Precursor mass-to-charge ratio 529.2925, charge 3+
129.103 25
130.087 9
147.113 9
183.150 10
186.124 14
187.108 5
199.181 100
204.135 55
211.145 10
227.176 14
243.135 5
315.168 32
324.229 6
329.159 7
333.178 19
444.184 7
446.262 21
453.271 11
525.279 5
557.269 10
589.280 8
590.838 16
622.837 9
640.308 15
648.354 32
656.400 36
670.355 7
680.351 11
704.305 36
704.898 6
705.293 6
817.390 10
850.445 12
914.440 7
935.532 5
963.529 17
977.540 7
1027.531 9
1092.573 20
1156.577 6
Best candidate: IIDGRDLM(ox)PLLEGK (very strong, 98%)
Modifications: oxidation on M8
Formula: C69H120N18O22S
Calculated mass: 1584.8545 Da
Intensity explained: 76%
Organism: Homo sapiens
Order taken from the database: G4-D6, L7-M8
Assignments: y1 (147.113) | y2 (204.135) | y3 (333.178) | y4 (446.262) | y6 (656.400) | y11²⁺ (622.837) | y12²⁺ (680.351) | b2 (227.176) | b6 (670.355) | b9 (1027.531) | y1-H2O (129.103) | y1-NH3 (130.087) | y2-H2O (186.124) | y2-NH3 (187.108) | y3-H2O (315.168) | y11-CH4SO²⁺ (590.838) | y12-CH4SO²⁺ (648.354) | b9-CH4SO (963.529) | a2 (199.181) | int PL-CO (183.150) | int PL (211.145) | int LE (243.135) | int PLL (324.229) | int DGR (329.159) | int DGRD (444.184) | int PLLE (453.271)

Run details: Source species: Homo sapiens. Digestion enzyme: trypsin. The technique used to fragment the peptides was HCD.